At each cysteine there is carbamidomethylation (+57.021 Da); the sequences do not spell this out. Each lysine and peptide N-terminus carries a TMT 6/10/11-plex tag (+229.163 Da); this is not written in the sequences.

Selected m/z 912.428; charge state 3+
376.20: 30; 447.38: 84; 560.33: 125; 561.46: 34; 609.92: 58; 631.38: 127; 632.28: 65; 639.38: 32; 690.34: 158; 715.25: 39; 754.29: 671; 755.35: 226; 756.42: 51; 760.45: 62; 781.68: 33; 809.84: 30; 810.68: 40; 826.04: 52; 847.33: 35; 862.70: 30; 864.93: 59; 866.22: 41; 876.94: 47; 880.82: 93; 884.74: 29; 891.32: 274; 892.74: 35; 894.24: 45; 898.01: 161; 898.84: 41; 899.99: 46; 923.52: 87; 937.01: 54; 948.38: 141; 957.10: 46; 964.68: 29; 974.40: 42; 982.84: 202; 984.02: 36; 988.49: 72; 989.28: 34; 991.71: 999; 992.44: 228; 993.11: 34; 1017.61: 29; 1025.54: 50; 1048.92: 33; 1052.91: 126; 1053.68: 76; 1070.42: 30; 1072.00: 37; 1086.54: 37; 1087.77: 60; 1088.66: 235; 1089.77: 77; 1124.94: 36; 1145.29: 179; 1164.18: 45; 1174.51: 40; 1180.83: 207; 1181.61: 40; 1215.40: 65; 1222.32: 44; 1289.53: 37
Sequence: DM(ox)FDPHGWSEDSYYEALAK
Certainty: 99%
Modified residues: oxidation on M2 | Molecular formula: C118[13C]8H177N25[15N]2O39S | Monoisotopic mass: 2734.2627 Da | Cleavages seen: 9 of 18 | From protein: SAP30-binding protein (SAP30BP, Q9UHR5) | Location: 184-202 | Protein's organism: Homo sapiens | Stretches of unproven order: D1-F3, P5-S12
Assigned peaks:
376.20: 30 [y(1)]; 447.38: 84 [y(2)]; 560.33: 125 [y(3)]; 561.46: 34 [y(3) isotope]; 609.92: 58 [unassigned]; 631.38: 127 [y(4)]; 632.28: 65 [y(4) isotope]; 639.38: 32 [b(3)]; 690.34: 158 [unassigned]; 715.25: 39 [unassigned]; 754.29: 671 [b(4)]; 755.35: 226 [b(4) isotope]; 756.42: 51 [unassigned]; 760.45: 62 [y(5)]; 781.68: 33 [unassigned]; 809.84: 30 [unassigned]; 810.68: 40 [unassigned]; 826.04: 52 [unassigned]; 847.33: 35 [unassigned]; 862.70: 30 [unassigned]; 864.93: 59 [unassigned]; 866.22: 41 [unassigned]; 876.94: 47 [unassigned]; 880.82: 93 [unassigned]; 884.74: 29 [unassigned]; 891.32: 274 [unassigned]; 892.74: 35 [unassigned]; 894.24: 45 [unassigned]; 898.01: 161 [b(13)-H2O 2+]; 898.84: 41 [unassigned]; 899.99: 46 [unassigned]; 923.52: 87 [y(6)]; 937.01: 54 [unassigned]; 948.38: 141 [unassigned]; 957.10: 46 [unassigned]; 964.68: 29 [unassigned]; 974.40: 42 [unassigned]; 982.84: 202 [unassigned]; 984.02: 36 [unassigned]; 988.49: 72 [unassigned]; 989.28: 34 [unassigned]; 991.71: 999 [y(15) 2+]; 992.44: 228 [unassigned]; 993.11: 34 [unassigned]; 1017.61: 29 [unassigned]; 1025.54: 50 [unassigned]; 1048.92: 33 [y(16) 2+]; 1052.91: 126 [b(15) 2+]; 1053.68: 76 [unassigned]; 1070.42: 30 [unassigned]; 1072.00: 37 [unassigned]; 1086.54: 37 [y(7)]; 1087.77: 60 [unassigned]; 1088.66: 235 [b(16) 2+]; 1089.77: 77 [unassigned]; 1124.94: 36 [unassigned]; 1145.29: 179 [b(17) 2+]; 1164.18: 45 [unassigned]; 1174.51: 40 [unassigned]; 1180.83: 207 [b(18) 2+]; 1181.61: 40 [unassigned]; 1215.40: 65 [unassigned]; 1222.32: 44 [unassigned]; 1289.53: 37 [unassigned]

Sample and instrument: This sample is of Homo sapiens origin. Experimental condition: fraction: 18. Protease used: trypsin. Spectra were acquired by CID fragmentation; the instrument was Orbitrap Fusion Lumos. Low-resolution MS/MS; allow 0.5 m/z on fragment masses.